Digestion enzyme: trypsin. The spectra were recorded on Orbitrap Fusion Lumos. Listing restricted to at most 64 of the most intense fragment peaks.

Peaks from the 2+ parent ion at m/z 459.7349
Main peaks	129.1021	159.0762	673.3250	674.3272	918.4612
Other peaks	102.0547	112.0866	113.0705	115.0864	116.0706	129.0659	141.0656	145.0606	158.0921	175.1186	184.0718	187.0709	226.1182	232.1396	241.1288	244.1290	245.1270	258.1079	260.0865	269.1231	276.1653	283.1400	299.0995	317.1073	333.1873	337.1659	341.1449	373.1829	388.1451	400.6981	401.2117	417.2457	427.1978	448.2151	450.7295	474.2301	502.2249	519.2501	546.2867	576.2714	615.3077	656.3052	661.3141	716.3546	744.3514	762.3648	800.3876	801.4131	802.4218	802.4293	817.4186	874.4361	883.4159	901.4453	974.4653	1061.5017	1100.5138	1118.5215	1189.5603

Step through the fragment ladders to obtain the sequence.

Neutral mass 917.455 Da (precursor m/z 459.7349, 2+).

In the y series, reading runs from the C-terminus and begins at water plus a proton (19.018):
y1 175.1186: +156.1008 = R
y3 417.2457: +242.1271 = possibly E + L/I, or K + N
y4 546.2867: +129.0410 = E
y5 661.3141: +115.0274 = D
y6 817.4186: +156.1045 = R
Gap between the last y ion and the whole peptide (MH+): 101.04 = T

b series, N-terminal end first, starting from the mass of a proton (1.007):
b(n) 373.1829: +372.1756 = a mass that would fit W + W
b(n) 502.2249: +129.0420 = E
b(n) 615.3077: +113.0828 = L/I
b(n) 744.3514: +129.0437 = E
The whole peptide (MH+ - H2O) lies 156.10 above the last b ion, matching R

It matches TRDELER, which is 917.457 Da by calculation. The masses do not tell L from I, so that choice is not read from the ladders.

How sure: 99%
What each peak is: 175.1186 y1 | 417.2457 y3 | 546.2867 y4 | 661.3141 y5 | 817.4186 y6 | 373.1829 b3 | 502.2249 b4 | 615.3077 b5 | 744.3514 b6 | 158.0921 y1-NH3 | 800.3876 y6-NH3 | 400.6981 y6-NH3++ | 241.1288 b2-NH3 | 474.2301 a4 | 716.3546 a6 | 450.7295 prec-H2O++ | 918.4612 prec | 102.0547 immonium E | 112.0866 immonium R-NH3
Apparently also in the isolation window: DAAGSGDKPGADTGR (3+), giving 187.0709 b2 | 232.1396 y2 | 258.1079 b3 | 333.1873 y3 | 448.2151 y4 | 519.2501 y5 | 576.2714 y6 | 673.3250 y7